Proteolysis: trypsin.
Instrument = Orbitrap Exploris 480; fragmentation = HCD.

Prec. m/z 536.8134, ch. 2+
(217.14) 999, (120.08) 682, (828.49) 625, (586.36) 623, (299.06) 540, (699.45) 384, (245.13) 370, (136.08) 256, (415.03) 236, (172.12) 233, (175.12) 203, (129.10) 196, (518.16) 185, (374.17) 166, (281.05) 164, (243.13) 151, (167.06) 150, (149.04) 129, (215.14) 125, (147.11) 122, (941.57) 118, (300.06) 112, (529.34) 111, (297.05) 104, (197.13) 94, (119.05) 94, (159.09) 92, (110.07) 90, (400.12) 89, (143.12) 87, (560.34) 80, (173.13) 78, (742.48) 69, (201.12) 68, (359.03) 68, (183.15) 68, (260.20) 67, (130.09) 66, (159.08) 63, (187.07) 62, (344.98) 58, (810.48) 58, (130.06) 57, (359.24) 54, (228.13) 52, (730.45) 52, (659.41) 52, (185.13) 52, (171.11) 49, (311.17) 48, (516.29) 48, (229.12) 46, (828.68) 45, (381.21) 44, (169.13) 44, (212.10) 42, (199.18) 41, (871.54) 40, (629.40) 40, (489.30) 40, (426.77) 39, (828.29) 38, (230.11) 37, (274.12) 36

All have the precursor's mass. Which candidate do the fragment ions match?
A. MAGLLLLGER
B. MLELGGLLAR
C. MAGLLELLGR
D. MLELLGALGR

Choice B, MLELGGLLAR.

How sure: very strong, 99%
Peak assignments: 175.12 = y(1), 217.14 = a(2), 228.13 = int. LGG, 245.13 = b(2), 359.24 = y(3), 374.17 = b(3), 529.34 = y(5), 586.36 = y(6), 699.45 = y(7), 810.48 = y(8)-H2O, 828.49 = y(8), 941.57 = y(9)